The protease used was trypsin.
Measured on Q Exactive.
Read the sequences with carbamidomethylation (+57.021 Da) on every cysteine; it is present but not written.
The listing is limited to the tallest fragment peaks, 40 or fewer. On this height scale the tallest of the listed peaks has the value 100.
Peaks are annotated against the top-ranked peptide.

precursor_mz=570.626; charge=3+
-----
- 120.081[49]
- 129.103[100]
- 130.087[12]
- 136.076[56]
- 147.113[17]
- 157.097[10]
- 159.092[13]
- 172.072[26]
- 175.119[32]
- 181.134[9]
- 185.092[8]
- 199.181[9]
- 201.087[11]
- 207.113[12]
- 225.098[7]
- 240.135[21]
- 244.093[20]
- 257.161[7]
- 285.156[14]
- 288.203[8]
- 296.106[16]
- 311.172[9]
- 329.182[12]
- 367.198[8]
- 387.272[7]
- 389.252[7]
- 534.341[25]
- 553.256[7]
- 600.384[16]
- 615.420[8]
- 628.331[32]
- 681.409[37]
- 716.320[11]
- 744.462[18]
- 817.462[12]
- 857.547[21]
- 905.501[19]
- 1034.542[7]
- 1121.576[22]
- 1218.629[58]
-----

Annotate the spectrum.
imm. F at 120.081, imm. Y at 136.076, int. PS-CO at 157.097, y1 at 175.119, int. PS at 185.092, int. EA at 201.087, int. SH at 225.098, b2-H2O at 240.135, y2 at 288.203, b3-H2O at 311.172, b3 at 329.182, y3 at 387.272, y4 at 534.341, y5 at 681.409, y7 at 905.501, y8 at 1034.542, y9 at 1121.576, y10 at 1218.629

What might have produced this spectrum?
KEAYPSESHFFVLR (confident)

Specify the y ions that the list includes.
y1, y2, y3, y4, y5, y7, y8, y9 and y10.

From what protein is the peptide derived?
Uncharacterized protein (PF3D7_1438600, Q8IL82), residues 167 to 180.

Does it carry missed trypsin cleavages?
1: after K1.

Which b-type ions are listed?
b3.